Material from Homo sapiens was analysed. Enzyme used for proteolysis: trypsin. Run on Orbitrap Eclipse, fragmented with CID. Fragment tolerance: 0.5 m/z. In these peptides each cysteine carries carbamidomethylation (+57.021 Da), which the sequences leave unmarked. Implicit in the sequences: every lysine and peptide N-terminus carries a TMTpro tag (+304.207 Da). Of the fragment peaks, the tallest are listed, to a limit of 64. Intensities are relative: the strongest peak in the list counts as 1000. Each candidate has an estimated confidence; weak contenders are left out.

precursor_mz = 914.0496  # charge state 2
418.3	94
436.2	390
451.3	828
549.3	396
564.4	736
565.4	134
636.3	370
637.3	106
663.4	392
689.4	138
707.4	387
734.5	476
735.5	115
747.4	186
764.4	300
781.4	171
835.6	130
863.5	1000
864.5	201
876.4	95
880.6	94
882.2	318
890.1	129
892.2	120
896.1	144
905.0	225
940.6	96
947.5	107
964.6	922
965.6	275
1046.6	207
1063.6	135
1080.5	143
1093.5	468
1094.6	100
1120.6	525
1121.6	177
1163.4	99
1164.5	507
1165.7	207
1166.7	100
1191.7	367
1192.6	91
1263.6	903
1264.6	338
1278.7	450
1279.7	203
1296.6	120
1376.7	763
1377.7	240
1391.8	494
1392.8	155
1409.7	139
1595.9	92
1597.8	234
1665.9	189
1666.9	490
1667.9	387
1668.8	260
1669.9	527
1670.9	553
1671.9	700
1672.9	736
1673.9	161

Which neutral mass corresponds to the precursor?
The calculation (m/z − 1.00728) × 2 returns 1826.085 Da.

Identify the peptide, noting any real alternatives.
MLSAGVTEAVLK
Reliability: 0.99

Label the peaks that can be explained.
b1 (436.2) | y1 (451.3) | b2 (549.3) | y2 (564.4) | y2 iso1 (565.4) | b3 (636.3) | b3 iso1 (637.3) | y3 (663.4) | b4-H2O (689.4) | b4 (707.4) | y4 (734.5) | y4 iso1 (735.5) | b5 (764.4) | y5 or b6 (863.5) | precursor-H2O 2+ (905.0) | y6-NH3 (947.5) | y6 (964.6) | y6 iso1 (965.6) | y7-NH3 (1046.6) | y7 (1063.6) | b8 (1093.5) | b8 iso1 (1094.6) | y8 (1120.6) | y8 iso1 (1121.6) | b9 (1164.5) | b9 iso1 (1165.7) | y9 (1191.7) | y9 iso1 (1192.6) | b10 (1263.6) | b10 iso1 (1264.6) | y10 (1278.7) | y10 iso1 (1279.7) | b11 (1376.7) | b11 iso1 (1377.7) | y11 (1391.8) | y11 iso1 (1392.8)

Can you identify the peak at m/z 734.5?
m/z 734.5 is y4: the last 4 residues (AVLK), charge 1+.

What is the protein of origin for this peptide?
Rap1 GTPase-GDP dissociation stimulator 1 (RAP1GDS1, P52306), residues 398 to 409.